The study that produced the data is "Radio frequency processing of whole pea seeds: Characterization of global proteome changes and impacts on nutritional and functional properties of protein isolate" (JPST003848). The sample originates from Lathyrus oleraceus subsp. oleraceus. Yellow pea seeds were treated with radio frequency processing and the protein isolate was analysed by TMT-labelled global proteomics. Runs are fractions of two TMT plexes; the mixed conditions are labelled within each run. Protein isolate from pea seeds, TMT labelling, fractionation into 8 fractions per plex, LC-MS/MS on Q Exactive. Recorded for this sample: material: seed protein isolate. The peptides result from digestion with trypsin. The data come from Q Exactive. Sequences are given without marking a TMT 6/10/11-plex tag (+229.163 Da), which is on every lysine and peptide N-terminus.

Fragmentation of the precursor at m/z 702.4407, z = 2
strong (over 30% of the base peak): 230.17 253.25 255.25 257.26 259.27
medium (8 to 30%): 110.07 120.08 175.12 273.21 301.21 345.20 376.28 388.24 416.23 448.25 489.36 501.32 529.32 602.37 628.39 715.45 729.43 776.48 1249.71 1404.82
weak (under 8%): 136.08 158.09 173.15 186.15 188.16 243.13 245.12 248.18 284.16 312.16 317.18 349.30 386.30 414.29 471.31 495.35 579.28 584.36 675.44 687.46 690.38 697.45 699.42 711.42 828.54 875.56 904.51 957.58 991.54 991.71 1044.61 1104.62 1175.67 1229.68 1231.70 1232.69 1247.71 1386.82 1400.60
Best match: DAIVTWIK - 0.99
Mods: only the fixed ones
Matched intensity: 26%
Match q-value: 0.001
Taxon: Pisum sativum
Residues the ladder does not order: none
Assigned peaks:
mz,ion
376.28,y1
489.36,y2
675.44,y3
776.48,y4
875.56,y5
345.20,b1
416.23,b2
529.32,b3
628.39,b4
729.43,b5
711.42,b5-H2O
388.24,a2
501.32,a3
230.17,intact tag
Likely co-fragmented peptide: AISTILESVSR (2+), giving y1 175.12, b2 414.29, y4 448.25, b4 602.37, y6 690.38, b5 715.45, y8 904.51, b7 957.58, y9 991.54, b8 1044.61, y10 1104.62